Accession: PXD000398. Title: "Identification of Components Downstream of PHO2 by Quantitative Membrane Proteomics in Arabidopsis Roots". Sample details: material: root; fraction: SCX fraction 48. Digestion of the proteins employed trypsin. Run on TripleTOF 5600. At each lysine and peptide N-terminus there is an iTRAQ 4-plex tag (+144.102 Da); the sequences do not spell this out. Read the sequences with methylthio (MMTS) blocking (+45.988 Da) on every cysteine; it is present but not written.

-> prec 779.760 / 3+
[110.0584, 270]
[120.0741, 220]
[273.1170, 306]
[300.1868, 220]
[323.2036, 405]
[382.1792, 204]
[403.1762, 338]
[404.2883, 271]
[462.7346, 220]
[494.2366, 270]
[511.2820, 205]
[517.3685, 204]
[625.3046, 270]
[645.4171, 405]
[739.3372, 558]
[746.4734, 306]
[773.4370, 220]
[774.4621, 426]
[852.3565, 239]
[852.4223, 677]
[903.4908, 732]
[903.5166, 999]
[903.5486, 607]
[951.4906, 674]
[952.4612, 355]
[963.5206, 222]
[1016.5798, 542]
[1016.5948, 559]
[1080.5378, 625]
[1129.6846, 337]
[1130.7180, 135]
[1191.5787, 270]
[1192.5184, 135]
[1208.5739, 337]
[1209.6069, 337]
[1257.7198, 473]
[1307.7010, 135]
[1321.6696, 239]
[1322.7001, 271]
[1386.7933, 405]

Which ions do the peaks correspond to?
494.2366 -> y4+ | 951.4906 -> y8+ | 1208.5739 -> y10+ | 1321.6696 -> y11+ | 645.4171 -> b3+ | 774.4621 -> b4+ | 903.4908 -> b5+ | 1016.5798 -> b6+ | 1129.6846 -> b7+ | 1257.7198 -> b8+ | 1386.7933 -> b9+ | 273.1170 -> y2-NH3+ | 952.4612 -> y16-NH3++

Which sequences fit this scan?
- KIDEEILQEVINMGFDR (prob. 90%)

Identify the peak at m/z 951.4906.
That's y8+ at m/z 951.4906, in other words the last 8 residues (VINMGFDR), charge 1+.